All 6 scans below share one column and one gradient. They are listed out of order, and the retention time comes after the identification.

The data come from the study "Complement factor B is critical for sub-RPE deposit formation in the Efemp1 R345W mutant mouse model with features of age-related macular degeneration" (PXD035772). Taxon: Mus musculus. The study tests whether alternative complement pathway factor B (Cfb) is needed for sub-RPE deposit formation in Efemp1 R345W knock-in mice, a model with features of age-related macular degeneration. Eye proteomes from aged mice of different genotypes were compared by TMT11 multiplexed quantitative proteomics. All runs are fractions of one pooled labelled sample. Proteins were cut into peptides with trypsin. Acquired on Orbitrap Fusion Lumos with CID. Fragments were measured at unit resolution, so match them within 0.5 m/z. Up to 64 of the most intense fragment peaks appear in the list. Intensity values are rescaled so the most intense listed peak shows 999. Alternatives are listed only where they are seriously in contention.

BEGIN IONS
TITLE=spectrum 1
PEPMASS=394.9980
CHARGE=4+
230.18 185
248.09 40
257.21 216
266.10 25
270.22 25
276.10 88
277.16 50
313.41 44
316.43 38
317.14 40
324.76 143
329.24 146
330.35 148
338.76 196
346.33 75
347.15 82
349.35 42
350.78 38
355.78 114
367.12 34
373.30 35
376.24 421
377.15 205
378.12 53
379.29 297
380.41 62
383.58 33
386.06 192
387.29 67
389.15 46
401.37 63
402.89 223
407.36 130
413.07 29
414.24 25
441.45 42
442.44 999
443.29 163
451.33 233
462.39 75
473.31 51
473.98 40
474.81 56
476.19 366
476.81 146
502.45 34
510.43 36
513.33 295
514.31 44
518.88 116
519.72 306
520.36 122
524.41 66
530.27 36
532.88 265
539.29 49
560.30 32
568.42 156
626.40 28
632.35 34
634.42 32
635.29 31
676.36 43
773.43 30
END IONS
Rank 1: [+229.1629]-VIPHQFIHK[+229.1629]
Certainty: almost certain, 99%
Other candidates: -
Interpreted peaks: y2^2 = 257.21, b1 = 329.24, b4^2 = 338.76, y6^3 = 347.15, y1 = 376.24, b5^2 = 402.89, b2 = 442.44, b2 13C = 443.29, y5^2 = 451.33, b6^2 = 476.19, y2 = 513.33, y2 13C = 514.31, y6^2 = 519.72, b7^2 = 532.88, b3 = 539.29, y7^2 = 568.42, y3 = 626.40, b4 = 676.36, y4 = 773.43
RT (min): 97.7

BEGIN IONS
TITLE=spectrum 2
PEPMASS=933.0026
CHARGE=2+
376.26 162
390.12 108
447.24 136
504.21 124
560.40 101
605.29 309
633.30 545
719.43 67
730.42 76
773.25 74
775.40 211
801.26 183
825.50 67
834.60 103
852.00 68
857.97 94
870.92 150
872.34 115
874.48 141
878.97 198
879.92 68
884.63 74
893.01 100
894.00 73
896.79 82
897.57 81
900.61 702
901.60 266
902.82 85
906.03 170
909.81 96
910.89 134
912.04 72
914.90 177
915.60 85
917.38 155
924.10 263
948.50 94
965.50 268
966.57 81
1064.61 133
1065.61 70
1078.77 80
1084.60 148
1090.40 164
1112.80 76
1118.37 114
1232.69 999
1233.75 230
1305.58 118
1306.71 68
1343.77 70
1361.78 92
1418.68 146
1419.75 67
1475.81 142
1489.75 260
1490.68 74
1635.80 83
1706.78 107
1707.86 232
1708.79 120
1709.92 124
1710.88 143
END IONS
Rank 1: [+229.1629]-C[+57.0215]NEPAVW[+3.9949]SQLAK[+229.1629]
Certainty: highly likely, 90%
Other candidates: -
Interpreted peaks: y1 = 376.26, b1 = 390.12, y2 = 447.24, b2 = 504.21, y3 = 560.40, a3 = 605.29, b3 = 633.30, b4 = 730.42, a5 = 773.25, y5 = 775.40, b5 = 801.26, b6 = 900.61, b6 13C = 901.60, prec-H2O^2 = 924.10, y6-NH3 = 948.50, y6 = 965.50, y6 13C = 966.57, y7 = 1064.61, y7 13C = 1065.61, b7 = 1090.40, y9 = 1232.69, y9 13C = 1233.75, b9 = 1305.58, b9 13C = 1306.71, y10-H2O = 1343.77, y10 = 1361.78, b10 = 1418.68, b10 13C = 1419.75, y11 = 1475.81, b11 = 1489.75, b11 13C = 1490.68
RT (min): 134.1

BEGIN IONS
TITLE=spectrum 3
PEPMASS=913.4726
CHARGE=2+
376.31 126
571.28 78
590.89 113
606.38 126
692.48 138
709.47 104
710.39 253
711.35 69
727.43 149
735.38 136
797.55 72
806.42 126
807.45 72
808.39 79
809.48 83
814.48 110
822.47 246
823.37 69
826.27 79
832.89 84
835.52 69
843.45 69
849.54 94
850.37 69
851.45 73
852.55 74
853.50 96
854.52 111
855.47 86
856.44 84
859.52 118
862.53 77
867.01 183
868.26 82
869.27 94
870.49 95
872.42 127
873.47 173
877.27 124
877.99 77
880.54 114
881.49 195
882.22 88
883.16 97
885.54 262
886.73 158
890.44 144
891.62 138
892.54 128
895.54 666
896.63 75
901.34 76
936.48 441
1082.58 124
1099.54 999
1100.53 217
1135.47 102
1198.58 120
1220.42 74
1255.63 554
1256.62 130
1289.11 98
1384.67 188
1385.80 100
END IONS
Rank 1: LTNLEGVYNSETEK[+229.1629]
Certainty: almost certain, 99%
Other candidates: -
Interpreted peaks: y1 = 376.31, b5 = 571.28, y3 = 606.38, b7-H2O = 709.47, b7-NH3 = 710.39, b7-NH3 13C = 711.35, b7 = 727.43, y4 = 735.38, y12-H2O^2 = 797.55, y12^2 = 806.42, y5 = 822.47, y5 13C = 823.37, a8 = 862.53, b8-H2O = 872.42, b8-NH3 = 873.47, b8 = 890.44, y6 = 936.48, y7 = 1099.54, y7 13C = 1100.53, y8 = 1198.58, y9 = 1255.63, y9 13C = 1256.62, y10 = 1384.67, y10 13C = 1385.80
RT (min): 102.0

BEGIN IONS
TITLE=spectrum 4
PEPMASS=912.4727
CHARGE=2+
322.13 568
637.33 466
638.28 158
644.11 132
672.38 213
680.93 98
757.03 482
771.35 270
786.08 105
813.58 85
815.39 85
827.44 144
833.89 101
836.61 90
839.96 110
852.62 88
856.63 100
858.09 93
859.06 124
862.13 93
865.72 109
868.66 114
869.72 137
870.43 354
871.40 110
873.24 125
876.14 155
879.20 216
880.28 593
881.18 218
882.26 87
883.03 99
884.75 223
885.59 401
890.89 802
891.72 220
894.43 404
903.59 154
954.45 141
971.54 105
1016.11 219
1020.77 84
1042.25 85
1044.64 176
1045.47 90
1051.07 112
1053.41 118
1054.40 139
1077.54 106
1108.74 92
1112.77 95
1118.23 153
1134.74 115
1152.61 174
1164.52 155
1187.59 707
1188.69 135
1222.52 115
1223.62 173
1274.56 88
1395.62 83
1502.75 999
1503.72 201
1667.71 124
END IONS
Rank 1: [+229.1629]-AQNEVVTTDSLDFR
Certainty: almost certain, 99%
Other candidates: -
Interpreted peaks: y2 = 322.13, y5 = 637.33, y5 13C = 638.28, b4 = 672.38, b5 = 771.35, b6 = 870.43, b6 13C = 871.40, prec-H2O^2 = 903.59, y8 = 954.45, b7 = 971.54, y9 = 1053.41, y10 = 1152.61, b9 = 1187.59, b9 13C = 1188.69, b10 = 1274.56, y12 = 1395.62, b12 = 1502.75, b12 13C = 1503.72
RT (min): 121.3

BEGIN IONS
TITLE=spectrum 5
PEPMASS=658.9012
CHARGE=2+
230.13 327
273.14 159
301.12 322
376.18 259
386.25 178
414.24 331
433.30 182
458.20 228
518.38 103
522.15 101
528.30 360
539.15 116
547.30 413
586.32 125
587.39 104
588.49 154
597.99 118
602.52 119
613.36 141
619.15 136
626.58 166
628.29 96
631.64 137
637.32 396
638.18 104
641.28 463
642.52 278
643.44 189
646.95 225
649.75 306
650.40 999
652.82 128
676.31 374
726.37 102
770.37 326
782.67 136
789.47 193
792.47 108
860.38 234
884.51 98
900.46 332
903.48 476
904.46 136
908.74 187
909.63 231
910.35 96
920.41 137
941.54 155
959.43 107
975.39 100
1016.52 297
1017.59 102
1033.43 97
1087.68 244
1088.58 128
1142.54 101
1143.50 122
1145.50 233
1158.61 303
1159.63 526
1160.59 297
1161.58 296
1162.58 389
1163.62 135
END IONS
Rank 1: [+229.1629]-AINIENGK[+229.1629]
Certainty: almost certain, 99%
Other candidates: -
Interpreted peaks: a1 = 273.14, b1 = 301.12, y1 = 376.18, a2 = 386.25, b2 = 414.24, y2 = 433.30, b3 = 528.30, y3 = 547.30, a4 = 613.36, b4 = 641.28, prec-H2O^2 = 649.75, y4 = 676.31, b5 = 770.37, y5 = 789.47, b6 = 884.51, y6 = 903.48, y6 13C = 904.46, b7 = 941.54, y7 = 1016.52, y7 13C = 1017.59
RT (min): 82.5

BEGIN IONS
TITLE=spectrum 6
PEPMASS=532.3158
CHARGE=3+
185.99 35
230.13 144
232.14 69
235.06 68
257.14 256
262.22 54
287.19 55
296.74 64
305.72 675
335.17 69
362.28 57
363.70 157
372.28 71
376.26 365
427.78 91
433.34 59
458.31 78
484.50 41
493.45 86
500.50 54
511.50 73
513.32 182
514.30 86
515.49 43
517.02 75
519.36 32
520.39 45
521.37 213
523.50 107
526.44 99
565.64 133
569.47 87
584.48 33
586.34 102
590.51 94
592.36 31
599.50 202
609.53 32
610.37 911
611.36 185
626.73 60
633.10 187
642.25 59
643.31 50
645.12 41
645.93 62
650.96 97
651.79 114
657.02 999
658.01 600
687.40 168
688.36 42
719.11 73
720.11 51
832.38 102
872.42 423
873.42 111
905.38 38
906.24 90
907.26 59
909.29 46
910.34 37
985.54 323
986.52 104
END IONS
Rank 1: [+229.1629]-IDGATGQLPHK[+229.1629]
Certainty: almost certain, 99%
Other candidates: -
Interpreted peaks: y2^2 = 257.14, y3^2 = 305.72, b5-H2O^2 = 335.17, y4^2 = 362.28, b6-H2O^2 = 363.70, y1 = 376.26, b7-H2O^2 = 427.78, b2 = 458.31, b8^2 = 493.45, y2 = 513.32, prec-H2O^3 = 526.44, y9^2 = 569.47, b4 = 586.34, y3-H2O = 592.36, y3 = 610.37, y3 13C = 611.36, b5 = 687.40, b5 13C = 688.36, b7 = 872.42, b7 13C = 873.42, b8 = 985.54, b8 13C = 986.52
RT (min): 85.1